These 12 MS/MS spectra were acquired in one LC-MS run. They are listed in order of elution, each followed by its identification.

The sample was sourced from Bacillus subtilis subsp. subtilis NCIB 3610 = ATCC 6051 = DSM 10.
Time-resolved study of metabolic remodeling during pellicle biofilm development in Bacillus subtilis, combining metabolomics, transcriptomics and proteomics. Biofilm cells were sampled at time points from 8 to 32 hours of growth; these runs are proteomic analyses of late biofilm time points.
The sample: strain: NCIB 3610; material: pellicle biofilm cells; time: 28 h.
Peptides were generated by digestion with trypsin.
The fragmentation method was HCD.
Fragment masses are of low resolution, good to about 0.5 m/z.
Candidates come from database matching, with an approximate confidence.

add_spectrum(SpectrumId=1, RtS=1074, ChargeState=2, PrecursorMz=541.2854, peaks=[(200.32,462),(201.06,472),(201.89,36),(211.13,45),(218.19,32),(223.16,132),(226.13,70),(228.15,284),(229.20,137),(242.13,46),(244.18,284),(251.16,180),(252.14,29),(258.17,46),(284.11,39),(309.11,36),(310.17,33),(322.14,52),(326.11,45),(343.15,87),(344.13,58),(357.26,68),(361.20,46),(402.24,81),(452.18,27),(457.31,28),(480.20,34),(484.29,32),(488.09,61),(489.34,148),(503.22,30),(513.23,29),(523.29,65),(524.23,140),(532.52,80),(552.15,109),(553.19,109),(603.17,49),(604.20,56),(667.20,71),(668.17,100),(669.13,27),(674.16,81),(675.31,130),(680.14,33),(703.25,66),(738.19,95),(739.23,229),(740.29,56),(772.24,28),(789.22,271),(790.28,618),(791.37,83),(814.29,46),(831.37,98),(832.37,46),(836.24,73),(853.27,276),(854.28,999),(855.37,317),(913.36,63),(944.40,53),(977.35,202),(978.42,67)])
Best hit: HLQAETPSAK
Match confidence: 0.90
Elemental formula: C46H76N14O16
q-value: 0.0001
Explained peaks:
- 200.32: y2-H2O
- 201.06: y2-NH3
- 218.19: y2
- 223.16: a2
- 251.16: b2
- 361.20: b3-H2O
- 402.24: y4
- 503.22: y5
- 532.52: parent-H2O++
- 703.25: y7
- 831.37: y8
- 832.37: y8 M+1
- 944.40: y9

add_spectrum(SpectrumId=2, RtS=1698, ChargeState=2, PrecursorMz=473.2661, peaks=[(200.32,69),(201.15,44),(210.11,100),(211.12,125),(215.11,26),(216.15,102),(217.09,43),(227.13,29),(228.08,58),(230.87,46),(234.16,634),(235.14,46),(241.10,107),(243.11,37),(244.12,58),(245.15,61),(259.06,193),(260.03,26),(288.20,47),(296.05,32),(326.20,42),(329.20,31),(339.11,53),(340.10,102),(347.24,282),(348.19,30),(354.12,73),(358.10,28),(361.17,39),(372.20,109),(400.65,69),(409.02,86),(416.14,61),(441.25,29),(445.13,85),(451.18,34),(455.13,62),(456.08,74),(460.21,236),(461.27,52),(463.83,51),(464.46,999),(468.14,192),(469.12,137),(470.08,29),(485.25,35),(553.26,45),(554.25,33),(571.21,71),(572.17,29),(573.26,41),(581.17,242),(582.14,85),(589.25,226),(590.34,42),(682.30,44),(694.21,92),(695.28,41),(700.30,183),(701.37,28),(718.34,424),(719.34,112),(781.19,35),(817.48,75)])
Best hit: QVEELLSK
Match confidence: 0.99
Elemental formula: C41H72N10O15
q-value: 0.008
Explained peaks:
- 210.11: b2-H2O
- 211.12: b2-NH3
- 216.15: y2-H2O
- 228.08: b2
- 234.16: y2
- 339.11: b3-H2O
- 340.10: b3-NH3
- 347.24: y3
- 460.21: y4
- 461.27: y4 M+1
- 464.46: parent-H2O++
- 468.14: b4-H2O
- 589.25: y5
- 590.34: y5 M+1
- 700.30: y6-H2O
- 718.34: y6
- 719.34: y6 M+1
- 817.48: y7

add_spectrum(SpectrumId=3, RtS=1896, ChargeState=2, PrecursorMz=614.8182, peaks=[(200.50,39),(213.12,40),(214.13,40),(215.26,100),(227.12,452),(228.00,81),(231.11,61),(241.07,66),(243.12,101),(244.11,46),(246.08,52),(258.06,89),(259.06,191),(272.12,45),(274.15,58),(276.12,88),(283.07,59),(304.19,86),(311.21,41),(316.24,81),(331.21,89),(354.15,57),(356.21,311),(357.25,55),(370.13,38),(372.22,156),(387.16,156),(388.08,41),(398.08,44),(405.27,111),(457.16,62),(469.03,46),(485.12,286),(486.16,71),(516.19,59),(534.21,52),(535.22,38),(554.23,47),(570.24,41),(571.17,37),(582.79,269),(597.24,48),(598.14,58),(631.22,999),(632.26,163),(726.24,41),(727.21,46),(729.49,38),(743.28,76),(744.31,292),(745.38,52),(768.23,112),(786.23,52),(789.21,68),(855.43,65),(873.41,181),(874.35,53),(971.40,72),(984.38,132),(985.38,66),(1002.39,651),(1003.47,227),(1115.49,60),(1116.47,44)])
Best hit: LIEELPEEEK
Match confidence: 0.99
Elemental formula: C54H89N11O21
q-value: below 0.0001
Explained peaks:
- 227.12: b2
- 258.06: y2-H2O
- 259.06: y2-NH3
- 276.12: y2
- 316.24: y5++
- 356.21: b3
- 357.25: b3 M+1
- 387.16: y3-H2O
- 405.27: y3
- 457.16: a4
- 485.12: b4
- 486.16: b4 M+1
- 516.19: y4-H2O
- 534.21: y4
- 631.22: y5
- 632.26: y5 M+1
- 726.24: y6-H2O
- 727.21: y6-NH3
- 744.31: y6
- 745.38: y6 M+1
- 855.43: y7-H2O
- 873.41: y7
- 874.35: y7 M+1
- 984.38: y8-H2O
- 1002.39: y8
- 1003.47: y8 M+1
- 1115.49: y9
- 1116.47: y9 M+1

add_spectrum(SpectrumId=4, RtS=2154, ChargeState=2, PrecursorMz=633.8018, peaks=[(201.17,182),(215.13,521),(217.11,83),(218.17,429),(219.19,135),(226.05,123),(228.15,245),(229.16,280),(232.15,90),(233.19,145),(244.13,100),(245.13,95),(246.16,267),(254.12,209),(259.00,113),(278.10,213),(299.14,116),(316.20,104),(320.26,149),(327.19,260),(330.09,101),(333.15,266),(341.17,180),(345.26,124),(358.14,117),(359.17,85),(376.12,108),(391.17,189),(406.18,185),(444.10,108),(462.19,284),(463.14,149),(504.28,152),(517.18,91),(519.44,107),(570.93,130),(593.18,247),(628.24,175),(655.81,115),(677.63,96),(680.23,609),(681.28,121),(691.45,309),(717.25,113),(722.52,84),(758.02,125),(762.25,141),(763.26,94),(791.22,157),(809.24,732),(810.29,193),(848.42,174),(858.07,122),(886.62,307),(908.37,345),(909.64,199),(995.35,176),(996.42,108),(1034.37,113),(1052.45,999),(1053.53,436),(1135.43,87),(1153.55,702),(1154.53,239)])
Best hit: LDEM[Oxidation]EELLMK
Match confidence: 0.90
Elemental formula: C53H91N11O20S2
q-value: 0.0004
Explained peaks:
- 201.17: a2
- 229.16: b2
- 278.10: y2
- 330.09: a3
- 358.14: b3
- 391.17: y3
- 504.28: y4
- 762.25: y6
- 909.64: y7
- 1153.55: y9
- 1154.53: y9 M+1

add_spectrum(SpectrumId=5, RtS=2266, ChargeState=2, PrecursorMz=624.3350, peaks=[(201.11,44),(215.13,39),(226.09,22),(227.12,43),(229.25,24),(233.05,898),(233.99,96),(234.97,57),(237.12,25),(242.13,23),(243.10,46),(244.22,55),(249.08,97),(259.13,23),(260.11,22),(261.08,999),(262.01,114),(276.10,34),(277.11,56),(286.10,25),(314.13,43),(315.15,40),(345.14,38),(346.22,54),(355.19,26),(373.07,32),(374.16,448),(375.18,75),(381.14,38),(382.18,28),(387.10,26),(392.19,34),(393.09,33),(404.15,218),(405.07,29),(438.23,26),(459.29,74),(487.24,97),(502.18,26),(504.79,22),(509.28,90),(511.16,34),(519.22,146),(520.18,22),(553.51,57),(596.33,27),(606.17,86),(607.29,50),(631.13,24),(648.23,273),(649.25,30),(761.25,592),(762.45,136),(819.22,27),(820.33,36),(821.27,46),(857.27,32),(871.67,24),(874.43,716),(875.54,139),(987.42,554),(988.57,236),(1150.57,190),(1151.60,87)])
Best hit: PYIILEDQTR
Match confidence: 0.99
Elemental formula: C56H90N14O18
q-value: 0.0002
Explained peaks:
- 233.05: a2
- 243.10: b2-H2O
- 259.13: y2-NH3
- 261.08: b2
- 276.10: y2
- 346.22: a3
- 374.16: b3
- 375.18: b3 M+1
- 381.14: y6++
- 387.10: y3-NH3
- 404.15: y3
- 405.07: y3 M+1
- 459.29: a4
- 487.24: b4
- 502.18: y4-NH3
- 519.22: y4
- 520.18: y4 M+1
- 631.13: y5-NH3
- 648.23: y5
- 649.25: y5 M+1
- 761.25: y6
- 874.43: y7
- 875.54: y7 M+1
- 987.42: y8
- 988.57: y8 M+1
- 1150.57: y9
- 1151.60: y9 M+1

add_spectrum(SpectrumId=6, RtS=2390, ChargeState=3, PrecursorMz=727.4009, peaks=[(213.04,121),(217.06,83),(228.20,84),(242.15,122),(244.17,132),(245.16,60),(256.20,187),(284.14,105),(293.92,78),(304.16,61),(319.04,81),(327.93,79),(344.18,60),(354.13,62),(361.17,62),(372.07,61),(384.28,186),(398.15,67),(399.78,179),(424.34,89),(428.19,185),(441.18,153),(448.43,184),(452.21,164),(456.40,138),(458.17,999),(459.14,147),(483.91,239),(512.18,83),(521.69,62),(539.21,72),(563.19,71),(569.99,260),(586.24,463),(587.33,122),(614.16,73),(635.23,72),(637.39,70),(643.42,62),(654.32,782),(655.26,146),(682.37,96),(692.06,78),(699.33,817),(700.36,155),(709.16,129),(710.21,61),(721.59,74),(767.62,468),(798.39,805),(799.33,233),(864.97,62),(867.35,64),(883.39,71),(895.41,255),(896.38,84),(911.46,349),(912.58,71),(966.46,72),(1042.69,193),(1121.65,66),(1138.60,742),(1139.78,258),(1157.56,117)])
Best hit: RVPVSDLQAGDMIVIKPGER
Match confidence: 0.99
Elemental formula: C94H162N28O29S
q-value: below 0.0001
Explained peaks:
- 228.20: a2
- 256.20: b2
- 304.16: y2
- 344.18: y3-NH3
- 361.17: y3
- 384.28: b7++
- 399.78: y7++ or y11-H2O+++
- 441.18: y4-NH3
- 448.43: b8++
- 452.21: b4
- 456.40: y8++
- 458.17: y4
- 459.14: y4 M+1
- 483.91: b9++
- 512.18: b10++
- 521.69: y9++
- 539.21: b5
- 569.99: b11++
- 586.24: y5
- 587.33: y5 M+1
- 635.23: b12++
- 643.42: y12++
- 654.32: b6
- 655.26: b6 M+1
- 682.37: y6-NH3
- 692.06: b13++
- 699.33: y6
- 700.36: y6 M+1
- 798.39: y7
- 799.33: y7 M+1
- 864.97: y16++
- 895.41: b8
- 896.38: b8 M+1
- 911.46: y8
- 912.58: y8 M+1
- 966.46: b9
- 1138.60: b11
- 1139.78: b11 M+1
- 1157.56: y10

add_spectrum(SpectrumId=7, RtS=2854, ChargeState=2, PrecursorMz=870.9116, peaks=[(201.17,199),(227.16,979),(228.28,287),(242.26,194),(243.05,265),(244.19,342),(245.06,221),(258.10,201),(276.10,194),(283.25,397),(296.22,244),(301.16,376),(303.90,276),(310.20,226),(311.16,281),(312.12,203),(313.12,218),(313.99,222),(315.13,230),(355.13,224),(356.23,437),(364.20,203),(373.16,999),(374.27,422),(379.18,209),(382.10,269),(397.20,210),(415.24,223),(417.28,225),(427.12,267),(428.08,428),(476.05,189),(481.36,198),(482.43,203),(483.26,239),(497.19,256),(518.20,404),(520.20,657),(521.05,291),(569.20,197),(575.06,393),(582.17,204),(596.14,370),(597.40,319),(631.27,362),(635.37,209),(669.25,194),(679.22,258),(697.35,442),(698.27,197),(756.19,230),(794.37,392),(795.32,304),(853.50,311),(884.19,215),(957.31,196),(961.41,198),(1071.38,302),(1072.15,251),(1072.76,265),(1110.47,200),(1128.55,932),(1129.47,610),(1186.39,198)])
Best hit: LIEAGADGMFTDFPEK
Match confidence: 0.99
Elemental formula: C78H117N17O26S
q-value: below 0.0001
Explained peaks:
- 227.16: b2
- 258.10: y2-H2O
- 276.10: y2
- 355.13: y3-H2O
- 356.23: b3
- 373.16: y3
- 427.12: b4
- 520.20: y4
- 521.05: y4 M+1
- 635.37: y5
- 1071.38: y9
- 1186.39: y10

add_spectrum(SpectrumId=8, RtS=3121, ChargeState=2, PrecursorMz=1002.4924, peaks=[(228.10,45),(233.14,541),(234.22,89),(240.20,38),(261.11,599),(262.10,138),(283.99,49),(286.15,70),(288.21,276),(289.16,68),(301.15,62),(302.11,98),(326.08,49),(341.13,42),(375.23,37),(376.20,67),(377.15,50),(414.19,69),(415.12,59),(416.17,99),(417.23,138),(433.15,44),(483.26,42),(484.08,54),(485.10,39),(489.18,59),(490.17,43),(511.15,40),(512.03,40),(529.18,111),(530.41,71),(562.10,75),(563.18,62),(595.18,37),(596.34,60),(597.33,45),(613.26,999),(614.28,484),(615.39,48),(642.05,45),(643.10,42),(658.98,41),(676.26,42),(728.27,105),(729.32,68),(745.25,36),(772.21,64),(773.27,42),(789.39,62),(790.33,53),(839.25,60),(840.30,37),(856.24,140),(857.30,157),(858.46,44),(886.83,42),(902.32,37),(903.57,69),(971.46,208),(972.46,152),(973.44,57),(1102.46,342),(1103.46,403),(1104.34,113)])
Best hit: IFIDGENIMDQDPVELR
Match confidence: 0.99
Elemental formula: C87H138N22O30S
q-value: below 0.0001
Explained peaks:
- 233.14: a2
- 261.11: b2
- 288.21: y2
- 417.23: y3
- 489.18: b4
- 529.18: b5-NH3
- 596.34: y5-NH3
- 613.26: y5
- 614.28: y5 M+1
- 728.27: y6
- 772.21: b7-NH3
- 789.39: b7
- 856.24: y7
- 902.32: b8
- 971.46: y8
- 972.46: y8 M+1
- 1102.46: y9

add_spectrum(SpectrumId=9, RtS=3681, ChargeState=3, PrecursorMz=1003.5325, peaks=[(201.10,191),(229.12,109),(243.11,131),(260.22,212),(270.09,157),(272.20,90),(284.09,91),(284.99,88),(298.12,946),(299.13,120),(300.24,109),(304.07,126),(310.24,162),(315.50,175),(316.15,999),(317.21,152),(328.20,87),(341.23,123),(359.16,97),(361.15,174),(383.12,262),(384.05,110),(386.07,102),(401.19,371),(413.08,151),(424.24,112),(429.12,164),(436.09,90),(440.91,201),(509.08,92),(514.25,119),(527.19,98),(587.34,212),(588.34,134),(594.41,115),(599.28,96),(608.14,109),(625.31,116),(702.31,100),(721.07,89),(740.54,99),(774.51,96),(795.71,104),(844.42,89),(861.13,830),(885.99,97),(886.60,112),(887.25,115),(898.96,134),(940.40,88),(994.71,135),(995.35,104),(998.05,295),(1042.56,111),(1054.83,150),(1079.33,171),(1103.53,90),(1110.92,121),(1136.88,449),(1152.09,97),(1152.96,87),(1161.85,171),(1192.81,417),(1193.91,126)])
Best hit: EADIPVINGLTDKYHPC[Carbamidomethyl]QALADLLTIK
Match confidence: 0.90
Elemental formula: C134H218N34O42S
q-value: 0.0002
Explained peaks:
- 201.10: b2
- 243.11: y2-NH3
- 260.22: y2
- 298.12: b3-H2O
- 316.15: b3
- 361.15: y3
- 401.19: a4
- 429.12: b4
- 587.34: y5
- 625.31: b6
- 740.54: y13++
- 795.71: y21+++
- 861.13: y23+++
- 885.99: y15++
- 886.60: y8
- 1079.33: y19++
- 1192.81: y21++

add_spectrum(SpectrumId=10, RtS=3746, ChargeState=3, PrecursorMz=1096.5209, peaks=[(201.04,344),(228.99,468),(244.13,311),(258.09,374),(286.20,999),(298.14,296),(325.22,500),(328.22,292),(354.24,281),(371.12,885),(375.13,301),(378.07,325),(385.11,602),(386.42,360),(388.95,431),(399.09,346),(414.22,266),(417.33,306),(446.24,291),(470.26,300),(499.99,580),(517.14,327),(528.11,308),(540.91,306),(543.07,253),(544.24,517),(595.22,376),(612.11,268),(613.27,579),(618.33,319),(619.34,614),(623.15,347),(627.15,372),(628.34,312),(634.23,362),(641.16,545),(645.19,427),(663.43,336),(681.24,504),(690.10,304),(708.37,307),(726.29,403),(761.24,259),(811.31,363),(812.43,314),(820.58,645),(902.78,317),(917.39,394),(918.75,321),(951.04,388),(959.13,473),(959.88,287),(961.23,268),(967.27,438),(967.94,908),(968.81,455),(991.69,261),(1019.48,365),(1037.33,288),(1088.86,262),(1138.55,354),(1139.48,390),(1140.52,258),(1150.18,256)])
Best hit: MNEADM[Oxidation]LFSVTVPGSTANLGPGFDSVGMALSR
Match confidence: 0.85
Elemental formula: C140H223N37O48S3
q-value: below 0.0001
Explained peaks:
- 375.13: y3 or b3
- 446.24: y4 or b4
- 543.07: b5-H2O
- 634.23: y6
- 708.37: b6
- 761.24: y15++
- 820.58: y8
- 967.94: y20++
- 1037.33: b9-H2O
- 1139.48: y11
- 1140.52: y11 M+1

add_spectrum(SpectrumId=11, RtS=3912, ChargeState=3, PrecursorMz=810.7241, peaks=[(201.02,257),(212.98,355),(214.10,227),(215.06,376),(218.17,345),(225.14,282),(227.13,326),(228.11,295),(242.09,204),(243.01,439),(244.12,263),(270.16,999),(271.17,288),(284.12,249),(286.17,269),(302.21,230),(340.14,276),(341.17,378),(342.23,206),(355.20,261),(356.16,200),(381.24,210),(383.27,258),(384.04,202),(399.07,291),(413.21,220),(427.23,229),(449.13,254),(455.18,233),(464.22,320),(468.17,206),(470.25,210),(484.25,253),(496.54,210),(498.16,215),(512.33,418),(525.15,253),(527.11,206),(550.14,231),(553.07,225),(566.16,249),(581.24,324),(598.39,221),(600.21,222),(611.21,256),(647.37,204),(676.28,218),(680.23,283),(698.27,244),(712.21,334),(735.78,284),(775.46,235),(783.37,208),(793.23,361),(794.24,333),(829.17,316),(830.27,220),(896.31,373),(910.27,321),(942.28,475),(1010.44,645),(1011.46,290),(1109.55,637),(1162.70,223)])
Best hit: MAVM[Oxidation]PNDTGDLLTLLDATYTMK
Match confidence: 0.85
Elemental formula: C104H172N24O36S3
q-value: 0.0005
Explained peaks:
- 284.12: b3-H2O
- 302.21: b3
- 449.13: b4
- 581.24: b11++
- 775.46: b7
- 942.28: y8

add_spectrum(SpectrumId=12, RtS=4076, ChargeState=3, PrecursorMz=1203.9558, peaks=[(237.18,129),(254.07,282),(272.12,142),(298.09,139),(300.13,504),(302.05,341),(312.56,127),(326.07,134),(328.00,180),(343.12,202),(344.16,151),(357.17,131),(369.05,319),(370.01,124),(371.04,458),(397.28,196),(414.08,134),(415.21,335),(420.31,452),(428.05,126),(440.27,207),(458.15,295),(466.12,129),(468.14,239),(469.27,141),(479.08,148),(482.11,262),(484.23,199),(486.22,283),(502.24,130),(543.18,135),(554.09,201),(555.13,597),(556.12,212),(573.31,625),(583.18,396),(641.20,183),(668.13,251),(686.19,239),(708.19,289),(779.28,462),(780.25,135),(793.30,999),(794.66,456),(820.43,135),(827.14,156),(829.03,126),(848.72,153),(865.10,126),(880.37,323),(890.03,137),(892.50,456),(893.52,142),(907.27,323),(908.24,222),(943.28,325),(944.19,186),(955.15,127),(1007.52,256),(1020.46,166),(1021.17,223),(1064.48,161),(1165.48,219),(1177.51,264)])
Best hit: ALDADSIPVNFLHAIDGTPLEGVNELNPLYC[Carbamidomethyl]LK isolated at M+1
Match confidence: 0.90
Elemental formula: C162H254N40O51S
Explained peaks:
- 272.12: a3
- 300.13: b3
- 371.04: b4
- 397.28: y6++
- 420.31: y3
- 468.14: b5-H2O
- 486.22: b5
- 555.13: b6-H2O
- 556.12: b6-H2O M+1
- 573.31: b6
- 583.18: y4
- 686.19: b7
- 793.30: y6
- 907.27: y7
- 908.24: y7 M+1
- 1020.46: y8
- 1177.51: y21++